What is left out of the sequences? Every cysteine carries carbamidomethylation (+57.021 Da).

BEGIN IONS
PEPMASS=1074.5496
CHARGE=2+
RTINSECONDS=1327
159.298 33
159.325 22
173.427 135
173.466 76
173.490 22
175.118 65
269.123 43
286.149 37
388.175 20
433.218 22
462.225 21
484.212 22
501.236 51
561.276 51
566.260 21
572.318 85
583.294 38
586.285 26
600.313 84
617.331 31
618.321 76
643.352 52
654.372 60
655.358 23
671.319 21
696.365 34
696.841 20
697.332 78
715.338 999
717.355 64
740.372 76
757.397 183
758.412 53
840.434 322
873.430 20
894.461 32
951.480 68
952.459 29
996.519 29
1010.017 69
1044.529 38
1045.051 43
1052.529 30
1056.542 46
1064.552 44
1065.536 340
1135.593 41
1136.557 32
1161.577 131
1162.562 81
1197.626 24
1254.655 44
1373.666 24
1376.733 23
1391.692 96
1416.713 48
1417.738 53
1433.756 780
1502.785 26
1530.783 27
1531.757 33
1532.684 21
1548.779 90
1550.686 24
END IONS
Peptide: ERTNVN[Deamidated]GGAIALGHPVGASGNR
Estimated confidence: high
Modified residues: deamidation on N6
Formula: C88H146N32O31
Precursor error: +0.7 ppm
Matched intensity: 68%
Bond coverage: 14 of 21
Organism: Fusobacterium nucleatum
Order taken from the database: T3-N4, G8-I10, P15-V16, G17-A18, S19-N21
Interpreted peaks: b6 (715.338), y16 (1433.756), parent-H2O++ (1065.536), y8 (757.397), b14 (1391.692), y17 (1548.779), a5 (572.318), b5 (600.313), b6-H2O (697.332), y8-NH3 (740.372), y21++ (1010.017), y10 (951.480), y1 (175.118), y6 (561.276), b4 (501.236), y16-NH3 (1416.713), b13 (1254.655), y11 (1064.552), b2-NH3 (269.123), y12 (1135.593), b5-NH3 (583.294), b2 (286.149), b14++ (696.365), y17-NH3 (1531.757), y9 (894.461), y17-H2O (1530.783), b14-H2O (1373.666), b12 (1197.626), y15 (1376.733), y4 (433.218), b4-NH3 (484.212)

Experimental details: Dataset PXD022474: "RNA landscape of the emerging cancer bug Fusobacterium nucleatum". The sample derives from Fusobacterium nucleatum subsp. nucleatum ATCC 23726. Sample conditions: strain: ATCC 23726. Enzyme used for proteolysis: trypsin. Precursors were fragmented using HCD; instrument: Orbitrap Fusion.